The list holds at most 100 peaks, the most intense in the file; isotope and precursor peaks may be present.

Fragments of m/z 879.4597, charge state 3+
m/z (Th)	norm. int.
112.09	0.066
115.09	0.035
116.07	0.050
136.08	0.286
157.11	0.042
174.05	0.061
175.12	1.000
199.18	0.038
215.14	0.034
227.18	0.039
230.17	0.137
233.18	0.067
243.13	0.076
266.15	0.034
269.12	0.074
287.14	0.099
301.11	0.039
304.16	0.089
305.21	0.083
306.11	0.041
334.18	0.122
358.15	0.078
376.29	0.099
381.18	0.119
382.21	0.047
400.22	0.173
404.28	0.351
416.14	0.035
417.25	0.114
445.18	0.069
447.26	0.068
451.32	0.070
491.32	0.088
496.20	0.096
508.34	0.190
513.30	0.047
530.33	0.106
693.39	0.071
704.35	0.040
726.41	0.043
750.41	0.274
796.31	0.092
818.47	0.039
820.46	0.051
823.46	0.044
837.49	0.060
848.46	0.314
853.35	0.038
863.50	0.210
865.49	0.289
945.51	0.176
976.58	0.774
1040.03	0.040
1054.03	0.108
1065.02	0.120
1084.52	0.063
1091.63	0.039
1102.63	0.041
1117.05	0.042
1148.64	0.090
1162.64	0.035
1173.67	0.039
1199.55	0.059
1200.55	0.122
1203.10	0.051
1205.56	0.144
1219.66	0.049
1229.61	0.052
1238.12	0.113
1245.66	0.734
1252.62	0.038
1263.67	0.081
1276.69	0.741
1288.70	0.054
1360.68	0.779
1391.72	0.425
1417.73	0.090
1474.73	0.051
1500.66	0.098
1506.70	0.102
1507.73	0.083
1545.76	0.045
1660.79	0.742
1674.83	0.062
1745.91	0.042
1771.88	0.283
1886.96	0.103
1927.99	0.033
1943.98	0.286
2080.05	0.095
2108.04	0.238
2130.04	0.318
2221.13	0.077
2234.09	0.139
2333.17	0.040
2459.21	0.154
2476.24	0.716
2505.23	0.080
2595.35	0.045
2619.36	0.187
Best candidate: [TMTpro]-VSW[Dioxidation]RPPADDGGADILGYILER, 90%
Modified residues: a TMTpro tag on the N-terminus and dioxidation on W3; Elemental formula: C111[13C]7H183N29[15N]2O37; Theoretical neutral mass: 2635.3567 Da; Mass error: +0.2 ppm; Share of listed intensity explained: 68%; Protein: Titin (Ttn, A2ASS6); Position in protein: 32036-32056; Taxon: Mus musculus; Measured neutral mass: 2635.357 Da; Order not shown by the fragments: P6-D8
Labelled peaks:
- y1, 175.12
- y2, 304.16
- y3, 417.25
- y4, 530.33
- y5, 693.39
- y6, 750.41
- y7, 863.50
- y8, 976.58
- y10, 1162.64
- y11, 1219.66
- y12, 1276.69
- y13, 1391.72
- y16, 1674.83
- y17, 1771.88
- y18, 1927.99
- y20++, 1117.05
- b1, 404.28
- b2, 491.32
- b4, 865.49
- b8, 1245.66
- b9, 1360.68
- b11, 1474.73
- b12, 1545.76
- b13, 1660.79
- b15, 1886.96
- b16, 1943.98
- b17++, 1054.03
- y1-H2O, 157.11
- y2-NH3, 287.14
- y3-NH3, 400.22
- y4-NH3, 513.30
- y19-NH3++, 1065.02
- b4-NH3, 848.46
- b5-NH3, 945.51
- a1, 376.29
- a4, 837.49
- IL-CO internal, 199.18
- LE-CO internal, 215.14
- IL internal, 227.18
- LE internal, 243.13
- PPA internal, 266.15
- DGGA internal, 301.11
- SW[Dioxidation] internal, 306.11
- LGY internal, 334.18
- PPAD internal, 381.18
- ILGY internal, 447.26
- PPADD internal, 496.20
- imm(R-NH3), 112.09
- imm(Y), 136.08
- cleaved tag, 305.21

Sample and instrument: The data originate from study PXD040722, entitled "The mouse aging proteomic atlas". Taxonomy: Mus musculus. Protein digestion was performed with trypsin. Recorded on Orbitrap Fusion Lumos.